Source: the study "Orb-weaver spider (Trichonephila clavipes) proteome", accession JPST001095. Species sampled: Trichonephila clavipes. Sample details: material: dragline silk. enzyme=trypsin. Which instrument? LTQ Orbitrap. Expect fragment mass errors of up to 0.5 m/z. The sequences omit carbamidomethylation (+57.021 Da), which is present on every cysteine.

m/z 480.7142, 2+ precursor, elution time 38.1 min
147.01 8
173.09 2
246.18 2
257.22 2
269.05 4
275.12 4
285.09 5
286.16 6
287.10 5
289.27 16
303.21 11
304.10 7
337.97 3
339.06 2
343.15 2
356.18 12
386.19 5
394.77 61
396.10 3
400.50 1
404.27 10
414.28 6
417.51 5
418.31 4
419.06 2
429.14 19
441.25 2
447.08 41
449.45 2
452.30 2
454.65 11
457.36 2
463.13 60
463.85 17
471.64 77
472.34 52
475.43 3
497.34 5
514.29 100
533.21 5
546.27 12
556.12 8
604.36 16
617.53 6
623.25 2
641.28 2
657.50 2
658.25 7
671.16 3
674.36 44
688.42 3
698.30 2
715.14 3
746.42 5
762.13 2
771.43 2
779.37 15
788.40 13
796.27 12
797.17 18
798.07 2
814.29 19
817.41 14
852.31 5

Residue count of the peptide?
9 residues in total.

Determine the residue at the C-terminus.
K = lysine.

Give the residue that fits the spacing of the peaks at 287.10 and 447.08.
Taking the difference yields 159.98, in agreement with cysteine (C) with carbamidomethylation, residue mass 160.03.

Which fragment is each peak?
y1 147.01, b2 173.09, y2 246.18, b3-H2O 269.05, y3-NH3 286.16, b3 287.10, y3 303.21, y7²⁺ 394.77, b4-H2O 429.14, b4 447.08, y8²⁺ 452.30, p-H2O²⁺ 471.64, y5-NH3 497.34, y5 514.29, b6-NH3 641.28, b6 658.25, y6 674.36, b7 715.14, y7 788.40, b8-H2O 796.27, b8 814.29

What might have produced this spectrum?
GDNCPNGVK
Confidence: 0.99

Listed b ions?
b2, b3, b4, b6, b7 and b8.

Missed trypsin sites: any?
None.

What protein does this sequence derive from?
Uncharacterized protein (TNCV_844411, A0A8X7BLG6), residues 130 to 138.

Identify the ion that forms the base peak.
m/z 514.29 is due to y5, that is, the last 5 residues (PNGVK), charge 1+.